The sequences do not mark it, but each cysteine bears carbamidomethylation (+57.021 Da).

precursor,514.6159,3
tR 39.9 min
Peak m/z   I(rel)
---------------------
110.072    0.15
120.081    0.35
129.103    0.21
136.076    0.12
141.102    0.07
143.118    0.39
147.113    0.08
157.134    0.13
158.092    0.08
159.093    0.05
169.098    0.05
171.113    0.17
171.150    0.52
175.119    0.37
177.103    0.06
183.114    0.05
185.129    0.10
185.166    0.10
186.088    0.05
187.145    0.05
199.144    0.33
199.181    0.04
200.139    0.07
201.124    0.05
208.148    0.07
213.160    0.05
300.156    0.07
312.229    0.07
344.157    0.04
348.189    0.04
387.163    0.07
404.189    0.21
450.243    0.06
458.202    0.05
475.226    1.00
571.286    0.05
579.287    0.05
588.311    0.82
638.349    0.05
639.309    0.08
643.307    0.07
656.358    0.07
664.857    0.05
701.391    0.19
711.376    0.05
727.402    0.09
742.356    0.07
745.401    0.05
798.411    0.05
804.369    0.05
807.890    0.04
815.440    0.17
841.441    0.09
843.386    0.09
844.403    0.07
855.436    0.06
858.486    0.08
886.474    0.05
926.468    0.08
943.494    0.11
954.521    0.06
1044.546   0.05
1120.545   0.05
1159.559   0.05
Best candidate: VVLADTGANLLANDR [99%]
Peak identities:
y4 475.23
y5 588.31
a2 171.15
y1 175.12
b2 199.14
y3 404.19
y6 701.39
y7 815.44
int. LA-CO 157.13
y9 943.49
int. LA 185.13
int. VL-CO 185.17
b9 841.44
b8 727.40
y1-NH3 158.09
y9-NH3 926.47
b7 656.36
y3-NH3 387.16
int. LAD 300.16
b3 312.23
b10 954.52
y7-NH3 798.41
y11 1159.56
y10 1044.55
y8 886.47
int. AN 186.09
int. VL 213.16
y5-NH3 571.29
b7-H2O 638.35
y4-NH3 458.20
int. TGAN 344.16

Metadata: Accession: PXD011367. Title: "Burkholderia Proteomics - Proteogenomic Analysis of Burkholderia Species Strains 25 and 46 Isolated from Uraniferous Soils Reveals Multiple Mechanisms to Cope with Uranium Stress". The biological source of the sample is Burkholderia sp. H5.7(2011). Experimental condition: strain: SRS-46; genome: SAMN08567954; material: cells; treatment: uranyl nitrate; dose: 1000 µM uranium; time: 1 day; medium: 4 M medium with 0.04% yeast extract. Proteins were cut into peptides with trypsin. Instrument | Q Exactive.